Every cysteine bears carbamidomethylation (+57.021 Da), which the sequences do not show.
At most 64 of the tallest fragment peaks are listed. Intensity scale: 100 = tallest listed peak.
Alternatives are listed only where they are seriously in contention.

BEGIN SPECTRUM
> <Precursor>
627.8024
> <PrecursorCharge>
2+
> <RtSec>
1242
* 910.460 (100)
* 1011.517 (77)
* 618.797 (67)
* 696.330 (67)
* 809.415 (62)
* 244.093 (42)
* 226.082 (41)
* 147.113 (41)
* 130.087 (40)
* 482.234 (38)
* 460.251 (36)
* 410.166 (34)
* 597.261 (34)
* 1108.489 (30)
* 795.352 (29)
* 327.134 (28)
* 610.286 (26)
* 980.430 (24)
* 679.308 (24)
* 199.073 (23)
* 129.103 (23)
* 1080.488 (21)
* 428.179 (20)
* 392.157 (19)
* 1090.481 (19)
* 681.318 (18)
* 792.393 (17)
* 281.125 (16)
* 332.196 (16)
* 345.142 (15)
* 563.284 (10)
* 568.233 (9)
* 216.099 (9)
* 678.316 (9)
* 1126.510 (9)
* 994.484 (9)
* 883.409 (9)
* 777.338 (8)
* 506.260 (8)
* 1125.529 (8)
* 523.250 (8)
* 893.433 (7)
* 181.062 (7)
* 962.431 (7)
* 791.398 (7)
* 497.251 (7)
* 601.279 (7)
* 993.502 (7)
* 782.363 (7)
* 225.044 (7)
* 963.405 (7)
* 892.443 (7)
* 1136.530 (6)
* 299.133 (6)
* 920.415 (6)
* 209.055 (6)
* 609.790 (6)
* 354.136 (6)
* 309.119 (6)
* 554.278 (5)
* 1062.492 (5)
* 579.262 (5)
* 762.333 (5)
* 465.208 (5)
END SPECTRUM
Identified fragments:
147.113 → y(1)
332.196 → y(3)
460.251 → y(5)
597.261 → y(6)
299.133 → y(6) 2+
696.330 → y(7)
809.415 → y(8)
910.460 → y(9)
1011.517 → y(10)
506.260 → y(10) 2+
563.284 → y(11) 2+
244.093 → b(2)
345.142 → b(3)
795.352 → b(7)
980.430 → b(10)
1108.489 → b(11)
129.103 → y(1)-H2O
130.087 → y(1)-NH3
678.316 → y(7)-H2O
679.308 → y(7)-NH3
791.398 → y(8)-H2O
792.393 → y(8)-NH3
892.443 → y(9)-H2O
893.433 → y(9)-NH3
993.502 → y(10)-H2O
994.484 → y(10)-NH3
497.251 → y(10)-H2O 2+
554.278 → y(11)-H2O 2+
226.082 → b(2)-H2O
327.134 → b(3)-H2O
428.179 → b(4)-H2O
777.338 → b(7)-H2O
962.431 → b(10)-H2O
963.405 → b(10)-NH3
1090.481 → b(11)-H2O
216.099 → a(2)
1080.488 → a(11)
618.797 → prec-H2O 2+
Candidates, best first:
  ENTTIVDGAGQK and a sodium ion in place of a proton (+21.982 Da), position not fixed by the fragments (highly likely)
From protein: Chaperonin GroEL (groEL, P0CB35)
Protein positions: 328-339
Taxon: Brucella abortus
Precursor neutral mass: 1253.590 Da

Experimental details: Species: Brucella abortus. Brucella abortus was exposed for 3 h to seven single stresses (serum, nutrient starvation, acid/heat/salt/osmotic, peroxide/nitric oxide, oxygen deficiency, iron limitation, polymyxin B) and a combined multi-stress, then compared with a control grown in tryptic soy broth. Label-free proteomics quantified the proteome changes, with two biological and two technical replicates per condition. Recorded for this sample: strain: 104-M; material: cells. Digestion protease: trypsin. Measurements were performed with Q Exactive as the instrument.